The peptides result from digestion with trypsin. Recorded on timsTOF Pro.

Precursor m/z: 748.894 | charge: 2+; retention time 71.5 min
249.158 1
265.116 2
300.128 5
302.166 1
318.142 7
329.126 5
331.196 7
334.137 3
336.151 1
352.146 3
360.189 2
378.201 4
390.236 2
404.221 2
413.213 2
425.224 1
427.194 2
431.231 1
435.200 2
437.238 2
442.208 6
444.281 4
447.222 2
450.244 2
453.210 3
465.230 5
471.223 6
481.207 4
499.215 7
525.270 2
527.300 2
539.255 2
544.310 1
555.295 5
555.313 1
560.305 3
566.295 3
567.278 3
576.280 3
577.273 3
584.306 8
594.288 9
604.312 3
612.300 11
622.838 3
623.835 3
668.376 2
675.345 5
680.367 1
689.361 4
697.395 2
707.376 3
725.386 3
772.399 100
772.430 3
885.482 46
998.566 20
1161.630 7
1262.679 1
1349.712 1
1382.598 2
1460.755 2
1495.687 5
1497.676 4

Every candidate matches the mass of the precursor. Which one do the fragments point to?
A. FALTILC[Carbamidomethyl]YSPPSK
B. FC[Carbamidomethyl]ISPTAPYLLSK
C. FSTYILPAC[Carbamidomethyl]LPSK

C, FSTYILPAC[Carbamidomethyl]LPSK. Matching b and y ions: 2 for A, 1 for B and 14 for C.

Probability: 99%
Annotation: y7 = 772.399, y8 = 885.482, y9 = 998.566, b5 = 612.300, b5-H2O = 594.288, a5 = 584.306, y10 = 1161.630, y3 = 331.196, b3-H2O = 318.142, b4 = 499.215, internal LPAC[Carbamidomethyl] = 442.208, a4 = 471.223, y6 = 675.345, internal STYI = 465.230, internal PAC[Carbamidomethyl] = 329.126, b4-H2O = 481.207, y4 = 444.281, internal TYI = 378.201, b6-H2O = 707.376, y5 = 604.312, internal STY = 352.146, b6 = 725.386, y11-H2O²⁺ = 622.838, internal STY-H2O = 334.137, internal TYI-H2O = 360.189, internal TY = 265.116, internal YIL = 390.236, y11 = 1262.679, b3 = 336.151, y12 = 1349.712